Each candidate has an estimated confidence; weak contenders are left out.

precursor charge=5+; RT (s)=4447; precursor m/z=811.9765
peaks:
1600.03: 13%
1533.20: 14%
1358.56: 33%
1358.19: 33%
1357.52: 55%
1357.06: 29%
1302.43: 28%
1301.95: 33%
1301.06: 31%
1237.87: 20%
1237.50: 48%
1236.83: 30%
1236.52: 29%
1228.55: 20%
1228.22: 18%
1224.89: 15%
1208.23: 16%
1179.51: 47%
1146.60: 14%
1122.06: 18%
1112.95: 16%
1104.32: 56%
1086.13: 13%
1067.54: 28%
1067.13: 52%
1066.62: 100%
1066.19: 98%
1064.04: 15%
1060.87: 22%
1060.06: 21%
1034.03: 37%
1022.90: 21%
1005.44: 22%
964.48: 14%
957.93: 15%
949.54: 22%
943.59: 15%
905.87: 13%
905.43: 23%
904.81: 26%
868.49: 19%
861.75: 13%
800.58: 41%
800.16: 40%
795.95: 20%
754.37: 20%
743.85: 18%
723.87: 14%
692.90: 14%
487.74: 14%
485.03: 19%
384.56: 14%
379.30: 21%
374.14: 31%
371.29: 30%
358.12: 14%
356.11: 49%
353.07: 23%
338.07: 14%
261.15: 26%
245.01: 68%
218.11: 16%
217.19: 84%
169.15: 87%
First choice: LMEEDELPSWIIKDDAEVERLTC[+57.0215]EEEEEKMFGR
Conf.: 90%
Theoretical neutral mass: 4054.8486 Da | Share of listed intensity explained: 37% | Backbone bonds with an ion: 12 of 32 | Source protein: SWI/SNF-related matrix-associated actin-dependent regulator of chromatin subfamily A member 4 (SMARCA4, P51532) | Species: Homo sapiens | Precursor neutral mass: 4054.846 Da | Order not shown by the fragments: L1-M2, E4-E6, S9-I11, D15-A16, E17-R20, L21-M30, F31-R33
Fragment annotation:
a2 217.19
b2 245.01
b3-H2O 356.11
b3 374.14
y3 379.30
b20 3+ 800.58
y22 3+ 905.43
b16 2+ 943.59
y25 3+ 1034.03
y26 3+ 1066.62
y17 2+ 1086.13
y27 3+ 1104.32
y19 2+ 1179.51
y20 2+ 1236.83
y21 2+ 1301.06
y22 2+ 1357.52

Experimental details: Taxonomy: Homo sapiens. Digestion of the proteins employed trypsin. Spectra were acquired by HCD fragmentation; the instrument was Orbitrap Fusion Lumos. Low-resolution MS/MS; allow 0.5 m/z on fragment masses.